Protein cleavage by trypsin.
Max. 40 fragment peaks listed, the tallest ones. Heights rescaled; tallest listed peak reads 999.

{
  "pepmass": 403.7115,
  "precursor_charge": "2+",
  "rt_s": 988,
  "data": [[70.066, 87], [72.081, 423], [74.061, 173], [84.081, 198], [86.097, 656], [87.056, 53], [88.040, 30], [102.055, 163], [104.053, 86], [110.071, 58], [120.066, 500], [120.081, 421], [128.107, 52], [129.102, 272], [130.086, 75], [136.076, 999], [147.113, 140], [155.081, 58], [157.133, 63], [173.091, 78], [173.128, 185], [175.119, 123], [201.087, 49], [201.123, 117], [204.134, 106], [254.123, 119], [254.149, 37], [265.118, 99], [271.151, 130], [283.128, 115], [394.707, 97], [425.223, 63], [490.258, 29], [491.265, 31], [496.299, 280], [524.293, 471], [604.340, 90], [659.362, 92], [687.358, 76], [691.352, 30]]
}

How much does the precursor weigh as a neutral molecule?
805.408 Da, obtained as 2 × (m/z − 1.00728).

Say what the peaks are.
120.066 [y1], 283.128 [y2], 271.151 [b2], 425.223 [b4], 524.293 [b5], 687.358 [b6], 102.055 [y1-18], 265.118 [y2-18], 254.123 [b2-17], 87.056 [a1], 496.299 [a5], 659.362 [a6], 394.707 [prec-18^2], 155.081 [int(PG)], 254.149 [int(PGV)], 70.066 [imm P], 72.081 [imm V], 74.061 [imm T], 136.076 [imm Y]

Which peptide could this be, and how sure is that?
NRPGVYT, 0.90

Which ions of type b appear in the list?
b2, b4, b5 and b6.

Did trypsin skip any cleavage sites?
It has none.

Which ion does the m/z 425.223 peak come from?
That's b4 at m/z 425.223, in other words the first 4 residues (NRPG), charge 1+.